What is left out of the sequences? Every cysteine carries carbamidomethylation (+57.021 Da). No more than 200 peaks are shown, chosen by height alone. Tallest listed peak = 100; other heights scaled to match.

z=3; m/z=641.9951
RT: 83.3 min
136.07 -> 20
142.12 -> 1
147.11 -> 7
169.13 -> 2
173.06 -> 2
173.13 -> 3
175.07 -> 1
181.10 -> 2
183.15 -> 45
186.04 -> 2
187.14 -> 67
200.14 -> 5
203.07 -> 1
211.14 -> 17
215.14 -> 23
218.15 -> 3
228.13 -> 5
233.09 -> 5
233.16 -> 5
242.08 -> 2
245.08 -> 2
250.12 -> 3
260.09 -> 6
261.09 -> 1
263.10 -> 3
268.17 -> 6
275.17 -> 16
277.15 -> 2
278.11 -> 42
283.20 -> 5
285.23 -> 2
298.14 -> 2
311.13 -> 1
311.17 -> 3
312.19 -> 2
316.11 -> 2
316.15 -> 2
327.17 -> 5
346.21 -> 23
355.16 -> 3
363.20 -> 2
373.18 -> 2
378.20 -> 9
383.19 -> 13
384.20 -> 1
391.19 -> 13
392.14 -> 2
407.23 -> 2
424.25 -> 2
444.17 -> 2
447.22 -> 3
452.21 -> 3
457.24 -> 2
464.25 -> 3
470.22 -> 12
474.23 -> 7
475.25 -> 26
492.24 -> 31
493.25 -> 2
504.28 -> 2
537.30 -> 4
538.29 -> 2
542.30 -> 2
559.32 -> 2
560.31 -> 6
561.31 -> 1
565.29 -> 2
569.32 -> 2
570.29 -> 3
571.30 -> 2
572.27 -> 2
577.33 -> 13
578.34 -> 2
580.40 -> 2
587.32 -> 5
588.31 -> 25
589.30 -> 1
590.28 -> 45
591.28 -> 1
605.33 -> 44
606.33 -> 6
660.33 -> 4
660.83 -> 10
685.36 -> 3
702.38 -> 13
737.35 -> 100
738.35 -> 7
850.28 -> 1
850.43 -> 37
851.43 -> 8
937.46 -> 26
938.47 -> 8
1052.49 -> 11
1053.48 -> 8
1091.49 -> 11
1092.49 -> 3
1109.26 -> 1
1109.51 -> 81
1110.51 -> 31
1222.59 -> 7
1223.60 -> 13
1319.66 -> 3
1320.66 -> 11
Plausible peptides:
1. TLYNIPIGN(+0.98)SLFDEAGAK [secure]
Modified residues: deamidation on N9 | Molecular formula: C87H134N20O29 | Share of listed intensity explained: 88% | Bond coverage: 16 of 17 | Precursor neutral mass: 1922.963 Da
Fragment assignments: y7 (737.35), y11 (1109.51), a2 (187.14), y6 (590.28), IP-CO internal (183.15), b5 (605.33), YN internal (278.11), y8 (850.43), y11 isotope (1110.51), b4 (492.24), y9 (937.46), y5 (475.25), b5-NH3 (588.31), y4 (346.21), b2 (215.14), imm(Y) (136.07), IP internal (211.14), y3 (275.17), a5 (577.33), PIGN(+0.98) internal (383.19), b6 (702.38), LYN internal (391.19), PIGN(+0.98)S internal (470.22), y11-H2O (1091.49), y10 (1052.49), b3 (378.20), y9 isotope (938.47), y8 isotope (851.43), y12 (1222.59), b4-H2O (474.23), y1 (147.11), y7 isotope (738.35), PIG internal (268.17), GN(+0.98)S internal (260.09), b5 isotope (606.33), b5-H2O (587.32), y2-H2O (200.14), NI internal (228.13), y13++ (660.33), a4 (464.25), y11-H2O isotope (1092.49), YN-CO internal (250.12), y2 (218.15), b6-NH3 (685.36), y13 (1319.66), FD internal (263.10), y5-H2O (457.24), LYNI internal (504.28), DEA internal (316.11), b4 isotope (493.25), GN(+0.98)S-H2O internal (242.08), DE internal (245.08), y6-H2O (572.27), a5 isotope (578.34), N(+0.98)SL internal (316.15), N(+0.98)SL-H2O internal (298.14), FDE internal (392.14), GN(+0.98) internal (173.06), LY internal (277.15), GN(+0.98)S internal isotope (261.09), N(+0.98)S internal (203.07), N(+0.98)S-CO internal (175.07), PIGN(+0.98) internal isotope (384.20), y6 isotope (591.28)

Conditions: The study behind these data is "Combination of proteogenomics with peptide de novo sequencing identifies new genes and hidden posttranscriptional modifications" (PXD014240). The sample analysed here came from Sordaria macrospora. Sample details: strain: R19027 (wild type); genotype: wild type; genome: PRJNA391581; material: mycelium; time: 7 days; medium: BMM liquid medium; method: trypsin digestion, pH 8. Protease for the digest: trypsin.